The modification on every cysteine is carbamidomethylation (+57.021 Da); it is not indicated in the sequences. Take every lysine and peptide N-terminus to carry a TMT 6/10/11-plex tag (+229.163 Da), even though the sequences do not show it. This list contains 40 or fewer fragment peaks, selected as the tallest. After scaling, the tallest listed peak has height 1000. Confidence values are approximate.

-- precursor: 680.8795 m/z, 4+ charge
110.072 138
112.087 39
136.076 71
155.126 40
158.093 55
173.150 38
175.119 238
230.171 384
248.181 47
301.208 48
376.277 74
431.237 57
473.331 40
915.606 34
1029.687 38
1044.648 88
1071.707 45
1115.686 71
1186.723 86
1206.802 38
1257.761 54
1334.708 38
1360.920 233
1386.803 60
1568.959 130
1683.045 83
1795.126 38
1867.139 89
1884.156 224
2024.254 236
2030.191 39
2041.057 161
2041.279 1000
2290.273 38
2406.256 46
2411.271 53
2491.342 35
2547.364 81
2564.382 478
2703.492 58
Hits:
* AVKSAEAAAEATKNMEAGAGR, probability 0.99
Molecular formula: C106[13C]12H201N30[15N]3O37S | Precursor error: -0.2 ppm | Share of listed intensity explained: 27% | Bonds covered: 10 of 20 | Protein match: Triokinase/FMN cyclase (TKFC, Q3LXA3) | Protein's organism: Homo sapiens | Measured neutral mass: 2719.489 Da | Residues whose order the peaks leave open: V2-A5, A11-N14, M15-E16, A17-G20
Annotated peaks:
110.072 138 none
112.087 39 imm. R-NH3
136.076 71 none
155.126 40 none
158.093 55 y1-NH3
173.150 38 none
175.119 238 y1
230.171 384 intact tag
248.181 47 none
301.208 48 b1
376.277 74 none
431.237 57 y5
473.331 40 none
915.606 34 b5
1029.687 38 none
1044.648 88 b6
1071.707 45 none
1115.686 71 b7
1186.723 86 b8
1206.802 38 none
1257.761 54 b9
1334.708 38 y11
1360.920 233 none
1386.803 60 b10
1568.959 130 none
1683.045 83 none
1795.126 38 none
1867.139 89 none
1884.156 224 none
2024.254 236 none
2030.191 39 b14
2041.057 161 none
2041.279 1000 none
2290.273 38 b16
2406.256 46 none
2411.271 53 none
2491.342 35 none
2547.364 81 none
2564.382 478 none
2703.492 58 none

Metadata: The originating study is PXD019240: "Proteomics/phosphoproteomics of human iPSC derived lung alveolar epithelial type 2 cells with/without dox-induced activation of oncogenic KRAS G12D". This sample is of Homo sapiens origin. Sample conditions: strain: iPSC line with NKX2-1 GFP and SFTPC tdTomato reporters; material: iPSC-derived alveolar epithelial type 2 cells; genotype: doxycycline-inducible KRAS G12D in AAVS1; extract: whole proteome; tmt mix: doxycycline vs vehicle. Proteolysis: trypsin. Tandem mass spectra were obtained on Q Exactive HF-X. Note that fragments of known charge are reported as if singly charged.